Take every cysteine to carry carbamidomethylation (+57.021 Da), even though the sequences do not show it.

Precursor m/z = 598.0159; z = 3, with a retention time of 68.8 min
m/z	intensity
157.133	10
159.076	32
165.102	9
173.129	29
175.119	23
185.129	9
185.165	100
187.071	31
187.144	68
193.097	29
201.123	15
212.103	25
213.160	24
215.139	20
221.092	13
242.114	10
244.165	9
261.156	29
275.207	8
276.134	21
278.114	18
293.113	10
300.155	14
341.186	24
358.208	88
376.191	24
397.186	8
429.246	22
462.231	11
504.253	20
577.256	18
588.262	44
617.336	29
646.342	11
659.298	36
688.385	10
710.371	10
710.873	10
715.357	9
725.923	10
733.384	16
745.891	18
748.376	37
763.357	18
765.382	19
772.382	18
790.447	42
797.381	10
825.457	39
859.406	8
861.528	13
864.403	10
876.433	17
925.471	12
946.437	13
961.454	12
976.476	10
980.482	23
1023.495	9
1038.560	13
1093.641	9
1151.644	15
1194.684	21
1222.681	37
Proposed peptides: {"VIEETQRPAIILAPNK": "90%"}
Mods: none
Elemental formula: C80H138N22O24
Error: +0.2 ppm
Protein: UvrABC system protein B (uvrB, Q5LVZ9)
Peaks accounted for:
ion	m/z
a2	185.17
b2	213.16
y2	261.16
y3-NH3	341.19
y3	358.21
y4	429.25
y13 2+	725.92
y14 2+	790.45

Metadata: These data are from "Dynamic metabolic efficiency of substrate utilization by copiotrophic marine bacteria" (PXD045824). Organisms in this study: Alteromonas macleodii and Ruegeria pomeroyi DSS-3. The sample: strain: DSS-3; material: cells; medium: glucose + acetate. Proteolytic enzyme: trypsin. Run on Orbitrap Fusion.